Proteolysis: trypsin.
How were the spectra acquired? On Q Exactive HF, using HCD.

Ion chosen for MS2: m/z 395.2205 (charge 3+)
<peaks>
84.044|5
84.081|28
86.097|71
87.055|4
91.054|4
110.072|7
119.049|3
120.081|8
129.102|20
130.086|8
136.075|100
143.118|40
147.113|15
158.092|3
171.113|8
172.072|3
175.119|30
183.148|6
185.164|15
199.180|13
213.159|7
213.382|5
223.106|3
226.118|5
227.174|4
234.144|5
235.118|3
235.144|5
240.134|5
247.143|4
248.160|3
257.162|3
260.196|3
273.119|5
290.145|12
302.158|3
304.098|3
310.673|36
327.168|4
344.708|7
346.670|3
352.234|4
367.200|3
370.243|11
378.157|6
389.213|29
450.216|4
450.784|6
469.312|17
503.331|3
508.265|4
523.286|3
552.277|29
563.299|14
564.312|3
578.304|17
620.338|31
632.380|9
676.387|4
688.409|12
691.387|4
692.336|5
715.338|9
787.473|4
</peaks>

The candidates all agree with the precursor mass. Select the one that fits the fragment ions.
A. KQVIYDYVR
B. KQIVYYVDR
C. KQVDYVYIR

B, KQIVYYVDR. The b and y ions that match come to 6 for A, 9 for B and 3 for C.

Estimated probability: 99%
Fragment annotation: 84.04: imm. Q-17 | 84.08: imm. K-17 | 86.10: imm. L/I | 120.08: b2-18^2+ | 136.08: imm. Y | 158.09: y1-17 | 175.12: y1 | 185.16: int(IV-28) | 213.16: int(IV) | 240.13: b2-17 | 257.16: b2 | 273.12: y2-17 | 290.15: y2 | 352.23: b3-18 | 370.24: b3 | 389.21: y3 | 469.31: b4 | 552.28: y4 | 632.38: b5 | 715.34: y5